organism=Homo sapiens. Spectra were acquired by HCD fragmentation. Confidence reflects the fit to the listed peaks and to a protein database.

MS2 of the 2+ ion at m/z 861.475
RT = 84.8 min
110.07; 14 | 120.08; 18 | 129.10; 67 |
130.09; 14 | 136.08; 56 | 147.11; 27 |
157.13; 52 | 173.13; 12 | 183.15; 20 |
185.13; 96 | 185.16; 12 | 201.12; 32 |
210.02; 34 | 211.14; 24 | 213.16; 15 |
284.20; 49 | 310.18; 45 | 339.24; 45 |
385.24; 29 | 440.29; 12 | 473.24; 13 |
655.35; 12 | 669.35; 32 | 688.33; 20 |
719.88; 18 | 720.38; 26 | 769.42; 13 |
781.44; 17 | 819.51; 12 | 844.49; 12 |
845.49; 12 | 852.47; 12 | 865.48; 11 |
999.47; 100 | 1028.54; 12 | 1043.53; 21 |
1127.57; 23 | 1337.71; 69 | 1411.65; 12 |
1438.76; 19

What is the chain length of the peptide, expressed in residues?
Peptide length = 15 residues.

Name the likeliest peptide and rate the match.
#1 AIVTPLKPVDNTYYK [0.99]

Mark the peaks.
129.10 [y1-H2O] | 130.09 [y1-NH3] | 136.08 [immonium Y] | 147.11 [y1] | 157.13 [a2] | 173.13 [internal VT-CO] | 183.15 [internal PL-CO] | 185.13 [b2] | 185.16 [internal IV-CO] | 201.12 [internal VT] | 211.14 [internal PL] | 213.16 [internal IV] | 284.20 [b3] | 310.18 [y2] | 339.24 [internal PLK] | 385.24 [b4] | 440.29 [internal TPLK] | 473.24 [y3] | 669.35 [y11^2+] | 688.33 [y5] | 719.88 [y12^2+] | 720.38 [y12^2+ 13C] | 769.42 [y13^2+] | 852.47 [precursor-H2O^2+] | 999.47 [y8] | 1127.57 [y9] | 1337.71 [y11] | 1438.76 [y12]

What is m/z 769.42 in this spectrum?
Peak at m/z 769.42, assigned y13^2+: the last 13 residues (VTPLKPVDNTYYK), charge 2+.

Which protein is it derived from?
Targeting protein for Xklp2 (TPX2, Q9ULW0), residues 69 to 83.

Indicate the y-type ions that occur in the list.
y1, y2, y3, y5, y8, y9, y11, y12 and y13.